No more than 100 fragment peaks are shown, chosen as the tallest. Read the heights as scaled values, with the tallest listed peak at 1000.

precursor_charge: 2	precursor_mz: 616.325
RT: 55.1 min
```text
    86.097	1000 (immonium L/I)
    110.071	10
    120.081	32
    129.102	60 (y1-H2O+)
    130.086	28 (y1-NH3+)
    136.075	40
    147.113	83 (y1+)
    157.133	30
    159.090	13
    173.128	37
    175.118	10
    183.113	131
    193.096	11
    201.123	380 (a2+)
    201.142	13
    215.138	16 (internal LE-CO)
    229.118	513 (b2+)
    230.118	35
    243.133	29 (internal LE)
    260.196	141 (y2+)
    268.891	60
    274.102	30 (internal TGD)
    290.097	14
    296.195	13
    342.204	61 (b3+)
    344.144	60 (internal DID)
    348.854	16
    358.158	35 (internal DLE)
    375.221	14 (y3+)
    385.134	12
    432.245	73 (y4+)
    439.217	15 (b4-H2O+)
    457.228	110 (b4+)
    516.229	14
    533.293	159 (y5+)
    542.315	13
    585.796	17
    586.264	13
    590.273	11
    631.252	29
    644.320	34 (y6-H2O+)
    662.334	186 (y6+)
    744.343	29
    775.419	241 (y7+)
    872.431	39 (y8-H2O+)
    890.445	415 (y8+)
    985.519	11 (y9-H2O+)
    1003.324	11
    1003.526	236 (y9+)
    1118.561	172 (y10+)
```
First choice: LDIDLETGDLK
Posterior probability: 0.99
Modified residues: none
Backbone bonds with an ion: 10 of 10
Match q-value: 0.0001
Protein match: WD repeat-containing protein JIP5 (JIP5, Q06214)
Residues: 88-98
Protein's organism: Saccharomyces cerevisiae
Observed mass: 1230.635 Da
Stretches of unproven order: none

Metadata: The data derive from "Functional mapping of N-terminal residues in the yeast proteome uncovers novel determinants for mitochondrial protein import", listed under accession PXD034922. In terms of species, the sample is from Saccharomyces cerevisiae. IgG affinity purification of protein A-tagged NAT subunits with ribosomes; overnight trypsin digestion; nanoLC C18 50 cm column, 98 min gradient; Q Exactive Plus, positive mode, Top20 data-dependent HCD. Experimental condition: strain: BY4741; material: cells; genotype: NAT3-protein A tagged; treatment: bait Nat3p (NatB); extract: IgG affinity purification of translating ribosomes (sel-TRAP). Digestion protease: trypsin. Dissociation method: HCD.